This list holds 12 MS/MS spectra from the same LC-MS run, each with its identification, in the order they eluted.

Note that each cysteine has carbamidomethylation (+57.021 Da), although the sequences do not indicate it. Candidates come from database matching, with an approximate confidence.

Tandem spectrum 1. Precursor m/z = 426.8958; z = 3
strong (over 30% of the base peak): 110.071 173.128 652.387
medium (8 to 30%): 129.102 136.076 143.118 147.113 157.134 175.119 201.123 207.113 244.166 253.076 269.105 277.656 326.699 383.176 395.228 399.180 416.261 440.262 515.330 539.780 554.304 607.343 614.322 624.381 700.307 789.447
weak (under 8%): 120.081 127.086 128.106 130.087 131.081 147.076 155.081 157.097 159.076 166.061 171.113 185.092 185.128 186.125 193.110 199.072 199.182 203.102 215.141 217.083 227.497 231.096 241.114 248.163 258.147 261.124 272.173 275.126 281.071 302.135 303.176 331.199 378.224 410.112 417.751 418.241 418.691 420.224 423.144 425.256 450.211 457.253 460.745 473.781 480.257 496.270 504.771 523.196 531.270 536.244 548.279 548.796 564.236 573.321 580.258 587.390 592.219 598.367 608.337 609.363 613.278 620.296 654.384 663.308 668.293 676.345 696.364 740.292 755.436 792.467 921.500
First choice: TVSAMHHVLQR (0.99)
Precursor mass error: -0.5 ppm
Bond coverage: 9 of 10
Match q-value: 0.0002
Fragment annotation:
m/z 173.128: a(2)
m/z 110.071: imm H
m/z 652.387: y(5)
m/z 175.119: y(1)
m/z 539.780: y(9)(2+)
m/z 515.330: y(4)
m/z 395.228: y(6)(2+)
m/z 789.447: y(6)
m/z 201.123: b(2)
m/z 416.261: y(3)
m/z 326.699: y(5)(2+)
m/z 496.270: y(8)(2+)
m/z 460.745: y(7)(2+)
m/z 531.270: y(9)-17(2+)
m/z 303.176: y(2)
m/z 258.147: int(VSA)

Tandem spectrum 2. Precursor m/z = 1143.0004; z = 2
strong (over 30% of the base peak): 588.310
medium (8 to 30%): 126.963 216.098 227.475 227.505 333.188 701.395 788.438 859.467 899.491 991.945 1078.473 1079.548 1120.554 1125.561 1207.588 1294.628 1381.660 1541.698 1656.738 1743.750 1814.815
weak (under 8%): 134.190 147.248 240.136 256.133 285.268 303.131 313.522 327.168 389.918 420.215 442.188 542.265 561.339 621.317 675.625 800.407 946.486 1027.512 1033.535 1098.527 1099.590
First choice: SQSPAASDCSSSSSSASLPASTGR (0.99)
Precursor mass error: -0.5 ppm
Bond coverage: 18 of 23
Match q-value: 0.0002
Fragment annotation:
m/z 588.310: y(6)
m/z 1743.750: y(18)
m/z 991.945: y(21)(2+)
m/z 1294.628: y(14)
m/z 788.438: y(8)
m/z 1656.738: y(17)
m/z 1541.698: y(16)
m/z 1120.554: y(12)
m/z 1381.660: y(15)
m/z 701.395: y(7)
m/z 859.467: y(9)
m/z 216.098: b(2)
m/z 1207.588: y(13)
m/z 1814.815: y(19)
m/z 333.188: y(3)
m/z 240.136: int(PAA)
m/z 327.168: int(SPAA)
m/z 946.486: y(10)
m/z 1033.535: y(11)
m/z 420.215: y(4)
m/z 303.131: b(3)
m/z 542.265: b(6)

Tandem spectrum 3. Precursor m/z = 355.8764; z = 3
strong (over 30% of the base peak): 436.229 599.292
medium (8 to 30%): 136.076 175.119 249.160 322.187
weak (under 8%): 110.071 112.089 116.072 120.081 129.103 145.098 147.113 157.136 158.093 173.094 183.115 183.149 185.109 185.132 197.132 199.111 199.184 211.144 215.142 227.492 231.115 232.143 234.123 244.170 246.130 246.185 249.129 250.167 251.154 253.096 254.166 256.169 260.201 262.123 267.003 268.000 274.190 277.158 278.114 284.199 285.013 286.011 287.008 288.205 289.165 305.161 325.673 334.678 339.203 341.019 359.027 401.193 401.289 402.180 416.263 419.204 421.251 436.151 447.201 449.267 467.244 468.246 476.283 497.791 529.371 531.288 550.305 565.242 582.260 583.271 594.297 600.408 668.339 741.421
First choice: APRPQDLIR (0.90)
Precursor mass error: -1.6 ppm
Bond coverage: 7 of 8
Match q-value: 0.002
Fragment annotation:
m/z 175.119: y(1)
m/z 497.791: y(8)(2+)
m/z 158.093: y(1)-17
m/z 288.205: y(2)
m/z 401.289: y(3)
m/z 741.421: y(6)
m/z 550.305: b(5)
m/z 449.267: y(7)(2+)

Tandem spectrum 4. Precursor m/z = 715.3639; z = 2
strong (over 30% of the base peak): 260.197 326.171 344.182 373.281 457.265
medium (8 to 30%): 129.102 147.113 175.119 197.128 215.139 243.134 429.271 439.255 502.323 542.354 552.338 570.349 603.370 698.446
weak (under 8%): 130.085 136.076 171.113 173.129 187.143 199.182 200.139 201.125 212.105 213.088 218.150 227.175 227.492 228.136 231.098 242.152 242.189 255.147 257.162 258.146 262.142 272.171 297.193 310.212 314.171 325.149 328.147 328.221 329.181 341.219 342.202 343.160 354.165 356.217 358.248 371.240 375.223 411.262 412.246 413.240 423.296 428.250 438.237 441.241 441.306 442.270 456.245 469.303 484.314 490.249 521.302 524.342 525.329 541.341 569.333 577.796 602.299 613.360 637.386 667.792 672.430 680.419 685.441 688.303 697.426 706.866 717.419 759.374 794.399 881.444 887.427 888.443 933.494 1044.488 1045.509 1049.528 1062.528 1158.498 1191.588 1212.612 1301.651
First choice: KGSIYSLNEGYAK (0.90)
Precursor mass error: -8.1 ppm
Bond coverage: 8 of 12
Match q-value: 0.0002
Fragment annotation:
m/z 147.113: y(1)
m/z 129.102: y(1)-18
m/z 1044.488: y(9)
m/z 218.150: y(2)
m/z 136.076: imm Y
m/z 1301.651: y(12)
m/z 130.085: y(1)-17
m/z 255.147: b(3)-18
m/z 438.237: y(4)
m/z 881.444: y(8)
m/z 1212.612: b(11)
m/z 1049.528: b(10)
m/z 200.139: y(2)-18
m/z 794.399: y(7)
m/z 706.866: precursor-17(2+)
m/z 201.125: y(2)-17

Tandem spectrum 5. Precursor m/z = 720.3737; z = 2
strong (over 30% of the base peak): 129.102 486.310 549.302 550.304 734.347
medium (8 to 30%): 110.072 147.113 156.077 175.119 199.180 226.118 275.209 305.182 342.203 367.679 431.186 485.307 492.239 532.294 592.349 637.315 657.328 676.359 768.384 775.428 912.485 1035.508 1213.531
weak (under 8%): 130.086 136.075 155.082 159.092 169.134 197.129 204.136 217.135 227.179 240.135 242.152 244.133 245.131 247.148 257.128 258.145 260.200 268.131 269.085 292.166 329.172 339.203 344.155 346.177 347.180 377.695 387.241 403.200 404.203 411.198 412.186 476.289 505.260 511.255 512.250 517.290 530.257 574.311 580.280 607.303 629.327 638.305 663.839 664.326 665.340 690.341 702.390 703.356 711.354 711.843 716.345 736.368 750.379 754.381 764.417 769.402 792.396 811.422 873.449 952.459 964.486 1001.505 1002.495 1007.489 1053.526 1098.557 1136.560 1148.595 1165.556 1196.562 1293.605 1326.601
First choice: KYIATAYVVSSTH (0.90)
Precursor mass error: -8.9 ppm
Bond coverage: 10 of 12
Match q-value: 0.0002
Fragment annotation:
m/z 156.077: y(1)
m/z 110.072: imm H
m/z 1035.508: y(10)
m/z 431.186: y(4)
m/z 530.257: y(5)
m/z 1148.595: y(11)
m/z 257.128: y(2)
m/z 811.422: b(7)
m/z 512.250: y(5)-18
m/z 964.486: y(9)
m/z 629.327: y(6)
m/z 136.075: imm Y
m/z 476.289: b(4)
m/z 792.396: y(7)
m/z 387.241: b(3)-18
m/z 344.155: y(3)
m/z 292.166: b(2)

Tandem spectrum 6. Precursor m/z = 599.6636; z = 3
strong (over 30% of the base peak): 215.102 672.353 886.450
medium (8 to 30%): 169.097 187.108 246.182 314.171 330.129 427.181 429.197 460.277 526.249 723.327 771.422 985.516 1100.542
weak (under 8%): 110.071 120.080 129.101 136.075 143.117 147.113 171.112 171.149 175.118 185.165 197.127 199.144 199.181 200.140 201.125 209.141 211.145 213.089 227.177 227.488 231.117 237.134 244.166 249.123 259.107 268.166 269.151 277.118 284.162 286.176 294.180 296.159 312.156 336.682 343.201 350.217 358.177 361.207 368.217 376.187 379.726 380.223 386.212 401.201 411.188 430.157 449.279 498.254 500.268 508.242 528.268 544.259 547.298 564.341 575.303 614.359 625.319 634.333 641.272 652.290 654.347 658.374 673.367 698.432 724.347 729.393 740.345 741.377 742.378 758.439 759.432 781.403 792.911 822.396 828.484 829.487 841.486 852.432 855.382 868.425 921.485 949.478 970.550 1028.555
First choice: VLHVVGDKPAFSFQPR (0.90)
Precursor mass error: -2.4 ppm
Bond coverage: 10 of 15
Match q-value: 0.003
Fragment annotation:
m/z 949.478: y(8)
m/z 625.319: y(11)(2+)
m/z 350.217: b(3)
m/z 110.071: imm H
m/z 781.403: y(6)
m/z 634.333: y(5)
m/z 120.080: imm F
m/z 175.118: y(1)
m/z 547.298: y(4)
m/z 852.432: y(7)
m/z 185.165: a(2)
m/z 449.279: b(4)
m/z 792.911: y(14)(2+)
Likely interfering peptide: EFVVAGGEDFK [z=2] - y(1) 147.113, b(2) 277.118, y(2) 294.180, b(3) 376.187, y(6) 652.290, y(7) 723.327, y(8) 822.396

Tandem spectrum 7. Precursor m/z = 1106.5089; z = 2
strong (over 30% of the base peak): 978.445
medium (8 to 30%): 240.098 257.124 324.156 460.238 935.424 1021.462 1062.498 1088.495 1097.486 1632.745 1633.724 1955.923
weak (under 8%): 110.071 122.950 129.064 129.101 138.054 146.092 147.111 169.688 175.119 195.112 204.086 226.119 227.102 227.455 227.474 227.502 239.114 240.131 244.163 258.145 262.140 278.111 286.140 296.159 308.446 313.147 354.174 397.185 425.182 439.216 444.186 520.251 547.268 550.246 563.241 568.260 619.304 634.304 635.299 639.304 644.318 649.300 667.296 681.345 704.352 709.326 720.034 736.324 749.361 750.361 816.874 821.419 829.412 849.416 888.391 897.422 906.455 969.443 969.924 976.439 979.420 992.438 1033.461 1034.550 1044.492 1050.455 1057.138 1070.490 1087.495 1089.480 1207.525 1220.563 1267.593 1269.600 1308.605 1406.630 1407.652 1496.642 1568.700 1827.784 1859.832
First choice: QQPPEPEWIGDGETTSPTDK (0.99)
Precursor mass error: +2.9 ppm
Bond coverage: 12 of 19
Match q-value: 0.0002
Fragment annotation:
m/z 978.445: y(18)(2+)
m/z 1632.745: y(15)
m/z 324.156: int(PPE)
m/z 460.238: y(4)
m/z 1097.486: precursor-18(2+)
m/z 1088.495: b(9)-17
m/z 935.424: y(9)
m/z 1955.923: y(18)
m/z 257.124: b(2)
m/z 240.098: b(2)-17
m/z 239.114: b(2)-18
m/z 969.443: y(18)-18(2+)
m/z 550.246: int(PPEPE)
m/z 547.268: y(5)
m/z 1220.563: y(12)
m/z 227.102: int(PE)
m/z 1089.480: y(11)-18
m/z 736.324: int(PPEPEW)
m/z 354.174: b(3)
m/z 816.874: y(15)(2+)
m/z 147.111: y(1)
m/z 1406.630: y(13)
m/z 286.140: int(IGD)
m/z 992.438: b(8)
m/z 749.361: y(7)
m/z 1050.455: y(10)
m/z 129.101: y(1)-18
m/z 969.924: y(18)-17(2+)
m/z 262.140: y(2)
m/z 195.112: int(PP)
m/z 563.241: b(5)-17
m/z 1033.461: y(19)-18(2+)
m/z 226.119: int(QP)

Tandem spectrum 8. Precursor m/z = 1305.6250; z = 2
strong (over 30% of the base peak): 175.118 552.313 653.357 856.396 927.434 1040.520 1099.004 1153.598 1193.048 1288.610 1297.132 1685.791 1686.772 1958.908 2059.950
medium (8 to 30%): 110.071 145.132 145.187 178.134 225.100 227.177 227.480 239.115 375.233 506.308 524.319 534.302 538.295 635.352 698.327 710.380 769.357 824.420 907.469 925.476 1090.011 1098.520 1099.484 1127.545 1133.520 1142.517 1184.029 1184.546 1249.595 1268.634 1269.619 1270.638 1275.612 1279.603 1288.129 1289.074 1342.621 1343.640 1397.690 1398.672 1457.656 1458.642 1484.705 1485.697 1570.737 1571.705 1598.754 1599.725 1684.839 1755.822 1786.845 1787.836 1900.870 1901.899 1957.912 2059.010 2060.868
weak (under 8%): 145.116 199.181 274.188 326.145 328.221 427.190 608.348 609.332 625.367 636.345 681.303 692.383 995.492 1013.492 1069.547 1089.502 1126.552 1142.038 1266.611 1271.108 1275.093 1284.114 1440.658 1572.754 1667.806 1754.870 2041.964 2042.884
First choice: LLTSHTGNTSNSEDILASACYTVR (0.99)
Precursor mass error: -1.4 ppm
Bond coverage: 22 of 23
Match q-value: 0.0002
Fragment annotation:
m/z 1297.132: precursor-17(2+)
m/z 927.434: y(8)
m/z 856.396: y(7)
m/z 175.118: y(1)
m/z 1153.598: y(10)
m/z 1040.520: y(9)
m/z 653.357: b(6)
m/z 1685.791: y(15)
m/z 552.313: b(5)
m/z 1787.836: y(16) iso1
m/z 524.319: a(5)
m/z 1957.912: y(18)
m/z 698.327: y(5)
m/z 769.357: y(6)
m/z 824.420: b(8)
m/z 1485.697: y(13) iso1
m/z 1457.656: b(14)
m/z 534.302: b(5)-18
m/z 110.071: imm H
m/z 1786.845: y(16)
m/z 1268.634: y(11)
m/z 1598.754: y(14)
m/z 1184.029: y(22)-17(2+)
m/z 1484.705: y(13)
m/z 1098.520: y(20)(2+)
m/z 1090.011: y(20)-17(2+)
m/z 227.177: b(2)
m/z 225.100: int(SH)
m/z 1133.520: y(21)-17(2+)
m/z 635.352: b(6)-18
m/z 1570.737: b(15)
m/z 925.476: b(9)
m/z 239.115: int(HT)
m/z 907.469: b(9)-18
m/z 1397.690: y(12)
m/z 1342.621: b(13)
m/z 538.295: y(4)
m/z 710.380: b(7)
m/z 1900.870: y(17)
m/z 375.233: y(3)
m/z 1126.552: b(11)
m/z 1754.870: b(17)
m/z 326.145: int(TSH)
m/z 625.367: a(6)
m/z 427.190: int(TSHT)
m/z 692.383: b(7)-18
m/z 1089.502: y(20)-18(2+)
m/z 1142.038: y(21)(2+)
m/z 199.181: a(2)
m/z 274.188: y(2)
m/z 995.492: b(10)-17
m/z 681.303: y(5)-17
m/z 328.221: b(3)

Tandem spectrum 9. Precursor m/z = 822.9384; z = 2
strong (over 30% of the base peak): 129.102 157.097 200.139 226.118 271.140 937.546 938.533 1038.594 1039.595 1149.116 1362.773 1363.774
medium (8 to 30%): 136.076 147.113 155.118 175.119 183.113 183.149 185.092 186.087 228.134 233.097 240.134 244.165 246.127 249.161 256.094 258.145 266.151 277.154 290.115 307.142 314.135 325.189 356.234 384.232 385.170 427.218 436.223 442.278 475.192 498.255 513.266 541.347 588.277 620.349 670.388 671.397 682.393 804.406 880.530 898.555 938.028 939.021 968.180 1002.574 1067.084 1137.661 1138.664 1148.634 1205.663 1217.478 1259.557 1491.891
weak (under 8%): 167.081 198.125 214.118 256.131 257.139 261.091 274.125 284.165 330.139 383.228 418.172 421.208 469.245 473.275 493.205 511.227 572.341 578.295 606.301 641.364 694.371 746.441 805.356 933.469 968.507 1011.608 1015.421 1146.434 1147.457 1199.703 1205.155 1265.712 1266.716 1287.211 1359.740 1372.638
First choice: EMANSTLNLVVTGAPK (0.90)
Precursor mass error: +4.2 ppm
Bond coverage: 7 of 15
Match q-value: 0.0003
Fragment annotation:
m/z 129.102: y(1)-18
m/z 880.530: y(9)-18
m/z 244.165: y(2)
m/z 233.097: a(2)
m/z 384.232: y(8)-17(2+)
m/z 147.113: y(1)
m/z 473.275: y(5)
m/z 572.341: y(6)
m/z 1011.608: y(10)
m/z 1199.703: y(12)
m/z 261.091: b(2)

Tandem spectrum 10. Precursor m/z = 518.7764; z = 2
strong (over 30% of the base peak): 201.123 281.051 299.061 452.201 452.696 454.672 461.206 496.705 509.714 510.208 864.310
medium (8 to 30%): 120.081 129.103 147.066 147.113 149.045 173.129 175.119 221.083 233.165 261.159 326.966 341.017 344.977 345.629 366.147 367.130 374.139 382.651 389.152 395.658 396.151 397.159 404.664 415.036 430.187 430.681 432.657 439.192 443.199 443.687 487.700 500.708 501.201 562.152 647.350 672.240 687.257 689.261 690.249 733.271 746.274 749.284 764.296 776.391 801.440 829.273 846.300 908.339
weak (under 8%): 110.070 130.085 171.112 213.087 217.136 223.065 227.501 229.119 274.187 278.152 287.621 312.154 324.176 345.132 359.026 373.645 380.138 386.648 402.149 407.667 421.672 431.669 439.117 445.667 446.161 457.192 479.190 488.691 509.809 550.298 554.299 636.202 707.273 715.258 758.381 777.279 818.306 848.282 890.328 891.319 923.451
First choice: LFEPFEVR (0.90)
Precursor mass error: -0.7 ppm
Bond coverage: 6 of 7
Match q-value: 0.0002
Fragment annotation:
m/z 647.350: y(5)
m/z 233.165: a(2)
m/z 120.081: imm F
m/z 776.391: y(6)
m/z 175.119: y(1)
m/z 261.159: b(2)
m/z 274.187: y(2)
m/z 324.176: y(5)(2+)
m/z 923.451: y(7)
m/z 550.298: y(4)
m/z 758.381: y(6)-18

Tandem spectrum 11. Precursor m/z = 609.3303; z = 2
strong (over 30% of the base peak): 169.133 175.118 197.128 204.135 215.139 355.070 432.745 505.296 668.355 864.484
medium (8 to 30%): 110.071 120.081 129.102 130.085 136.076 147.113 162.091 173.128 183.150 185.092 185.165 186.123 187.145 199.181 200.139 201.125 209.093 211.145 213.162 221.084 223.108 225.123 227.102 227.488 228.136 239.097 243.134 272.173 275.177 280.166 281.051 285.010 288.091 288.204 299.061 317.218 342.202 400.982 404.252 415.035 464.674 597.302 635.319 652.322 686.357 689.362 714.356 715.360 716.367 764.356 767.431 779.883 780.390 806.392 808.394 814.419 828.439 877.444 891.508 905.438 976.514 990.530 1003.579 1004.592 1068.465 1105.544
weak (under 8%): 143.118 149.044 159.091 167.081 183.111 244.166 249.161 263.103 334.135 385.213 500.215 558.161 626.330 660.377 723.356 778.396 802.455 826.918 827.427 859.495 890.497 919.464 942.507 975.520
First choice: (pyro)-QLEPVYTSLGK (0.90)
Precursor mass error: +9.9 ppm
Bond coverage: 9 of 10
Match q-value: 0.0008
Fragment annotation:
m/z 668.355: y(6)
m/z 197.128: a(2)
m/z 864.484: y(8)
m/z 505.296: y(5)
m/z 432.745: y(8)(2+)
m/z 204.135: y(2)
m/z 767.431: y(7)
m/z 136.076: imm Y
m/z 147.113: y(1)
m/z 404.252: y(4)
m/z 225.123: b(2)
m/z 129.102: y(1)-18
m/z 130.085: y(1)-17
m/z 186.123: y(2)-18
m/z 317.218: y(3)
m/z 975.520: y(9)-18
Likely interfering peptide: IEVIEIMTDR [z=2] - y(1) 175.118, b(2) 243.134, b(3) 342.202, y(5) 635.319, y(6) 764.356, y(7) 877.444, y(8) 976.514

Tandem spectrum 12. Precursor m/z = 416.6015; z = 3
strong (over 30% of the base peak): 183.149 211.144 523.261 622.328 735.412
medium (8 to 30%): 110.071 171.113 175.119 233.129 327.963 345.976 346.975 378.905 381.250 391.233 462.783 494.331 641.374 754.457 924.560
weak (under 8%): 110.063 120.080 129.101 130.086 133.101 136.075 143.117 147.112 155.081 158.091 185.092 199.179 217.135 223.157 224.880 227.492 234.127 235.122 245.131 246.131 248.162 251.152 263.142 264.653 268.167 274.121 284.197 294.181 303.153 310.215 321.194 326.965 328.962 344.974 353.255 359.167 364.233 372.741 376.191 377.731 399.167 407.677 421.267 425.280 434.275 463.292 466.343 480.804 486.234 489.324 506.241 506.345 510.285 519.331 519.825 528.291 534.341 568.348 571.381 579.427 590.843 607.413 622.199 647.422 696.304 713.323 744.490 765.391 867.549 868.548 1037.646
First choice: LPLGLLLHPFK (0.99)
Precursor mass error: +2.0 ppm
Bond coverage: 10 of 10
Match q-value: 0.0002
Fragment annotation:
m/z 183.149: a(2)
m/z 211.144: b(2)
m/z 391.233: y(3)
m/z 110.071: imm H
m/z 924.560: y(8)
m/z 754.457: y(6)
m/z 378.905: y(10)(3+)
m/z 641.374: y(5)
m/z 462.783: y(8)(2+)
m/z 171.113: int(LG)
m/z 494.331: b(5)
m/z 381.250: b(4)
m/z 284.197: int(LGL)
m/z 268.167: int(PLG)
m/z 147.112: y(1)
m/z 519.331: y(9)(2+)
m/z 143.117: int(LG-28)
m/z 129.101: y(1)-18
m/z 294.181: y(2)
m/z 120.080: imm F
m/z 528.291: y(4)
m/z 364.233: int(LLH)
m/z 607.413: b(6)
m/z 353.255: a(4)
m/z 1037.646: y(9)
m/z 434.275: y(7)(2+)
m/z 868.548: y(7) iso1
m/z 377.731: y(6)(2+)
m/z 130.086: y(1)-17
m/z 867.549: y(7)
m/z 264.653: y(4)(2+)
m/z 321.194: y(5)(2+)

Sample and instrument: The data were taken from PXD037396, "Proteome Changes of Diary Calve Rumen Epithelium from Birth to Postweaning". Sample species: Bos taurus. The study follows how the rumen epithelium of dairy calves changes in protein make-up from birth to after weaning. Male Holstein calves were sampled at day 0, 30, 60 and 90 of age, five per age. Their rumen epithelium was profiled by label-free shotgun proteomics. The digest was prepared with trypsin. These are HCD spectra acquired on Q Exactive HF.